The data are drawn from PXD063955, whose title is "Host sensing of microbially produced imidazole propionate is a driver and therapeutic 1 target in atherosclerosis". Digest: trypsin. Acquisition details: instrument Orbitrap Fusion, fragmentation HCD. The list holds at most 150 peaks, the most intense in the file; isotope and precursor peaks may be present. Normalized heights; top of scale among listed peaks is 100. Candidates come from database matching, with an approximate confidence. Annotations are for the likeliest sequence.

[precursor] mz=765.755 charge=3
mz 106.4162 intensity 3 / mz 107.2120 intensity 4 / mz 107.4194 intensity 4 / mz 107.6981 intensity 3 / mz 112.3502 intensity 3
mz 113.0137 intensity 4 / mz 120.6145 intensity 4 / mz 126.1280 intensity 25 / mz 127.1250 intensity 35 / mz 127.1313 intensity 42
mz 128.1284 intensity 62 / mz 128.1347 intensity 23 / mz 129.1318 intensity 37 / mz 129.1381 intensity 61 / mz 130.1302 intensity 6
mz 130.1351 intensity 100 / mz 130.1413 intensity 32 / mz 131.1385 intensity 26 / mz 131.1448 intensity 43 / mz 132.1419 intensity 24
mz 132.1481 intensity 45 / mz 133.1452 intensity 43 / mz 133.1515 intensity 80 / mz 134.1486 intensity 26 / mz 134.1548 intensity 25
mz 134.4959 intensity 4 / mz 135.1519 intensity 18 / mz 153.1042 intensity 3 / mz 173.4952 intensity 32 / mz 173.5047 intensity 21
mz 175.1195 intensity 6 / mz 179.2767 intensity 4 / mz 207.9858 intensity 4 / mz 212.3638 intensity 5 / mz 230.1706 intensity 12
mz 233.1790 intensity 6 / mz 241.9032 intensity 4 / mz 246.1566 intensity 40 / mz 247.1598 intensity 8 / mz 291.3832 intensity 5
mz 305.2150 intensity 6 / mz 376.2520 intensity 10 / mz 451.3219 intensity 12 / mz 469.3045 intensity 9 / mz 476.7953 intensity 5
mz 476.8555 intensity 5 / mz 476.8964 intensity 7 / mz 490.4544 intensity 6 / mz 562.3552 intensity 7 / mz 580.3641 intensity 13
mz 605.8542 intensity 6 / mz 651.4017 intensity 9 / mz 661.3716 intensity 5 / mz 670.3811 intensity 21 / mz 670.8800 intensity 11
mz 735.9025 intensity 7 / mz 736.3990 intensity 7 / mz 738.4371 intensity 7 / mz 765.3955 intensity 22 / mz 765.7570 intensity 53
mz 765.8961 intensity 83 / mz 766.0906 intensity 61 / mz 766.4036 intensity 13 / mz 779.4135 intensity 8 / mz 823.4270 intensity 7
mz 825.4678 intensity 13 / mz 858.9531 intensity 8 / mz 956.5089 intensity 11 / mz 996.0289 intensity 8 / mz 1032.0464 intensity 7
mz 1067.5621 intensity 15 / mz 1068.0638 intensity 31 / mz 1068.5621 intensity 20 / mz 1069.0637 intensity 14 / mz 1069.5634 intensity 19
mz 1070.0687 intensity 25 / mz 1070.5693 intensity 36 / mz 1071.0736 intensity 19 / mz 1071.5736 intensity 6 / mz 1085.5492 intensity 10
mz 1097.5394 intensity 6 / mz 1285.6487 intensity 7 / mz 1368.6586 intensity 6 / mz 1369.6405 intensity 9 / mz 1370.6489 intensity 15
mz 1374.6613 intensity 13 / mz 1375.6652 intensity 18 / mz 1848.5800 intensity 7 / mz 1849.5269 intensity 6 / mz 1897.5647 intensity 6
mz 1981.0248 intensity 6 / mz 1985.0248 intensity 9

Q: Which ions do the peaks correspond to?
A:
m/z 451.3219: y_1
m/z 580.3641: y_2
m/z 651.4017: y_3
m/z 738.4371: y_4
m/z 825.4678: y_5
m/z 956.5089: y_6
m/z 1085.5492: y_7
m/z 376.2520: b_1
m/z 469.3045: b_3^2
m/z 605.8542: b_5^2
m/z 670.3811: b_6^2
m/z 735.9025: b_7^2
m/z 779.4135: b_8^2
m/z 562.3552: y_2-18
m/z 661.3716: b_6-18^2
m/z 765.7570: p^3
m/z 305.2150: whole tag
m/z 126.1280: reporter ion
m/z 127.1250: reporter ion
m/z 127.1313: reporter ion
m/z 128.1284: reporter ion
m/z 128.1347: reporter ion
m/z 129.1318: reporter ion
m/z 129.1381: reporter ion
m/z 130.1302: reporter ion
m/z 130.1351: reporter ion
m/z 130.1413: reporter ion
m/z 131.1385: reporter ion
m/z 131.1448: reporter ion
m/z 132.1419: reporter ion
m/z 132.1481: reporter ion
m/z 133.1452: reporter ion
m/z 133.1515: reporter ion
m/z 134.1486: reporter ion
m/z 134.1548: reporter ion
m/z 135.1519: reporter ion
m/z 670.8800: b_6^2+i
m/z 736.3990: b_7^2+i
m/z 766.0906: p^3+i

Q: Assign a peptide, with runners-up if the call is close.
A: (tmtpro)-AK(tmtpro)ESWEMSSAEK(tmtpro)
Match probability: 0.99
Runners-up: -

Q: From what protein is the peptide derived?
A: Peptidyl-prolyl cis-trans isomerase FKBP4 (Fkbp4, P30416), residues 255 to 266.

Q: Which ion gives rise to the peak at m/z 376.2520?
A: m/z 376.2520 is labelled b_1, which refers to the first residue (A), charge 1+.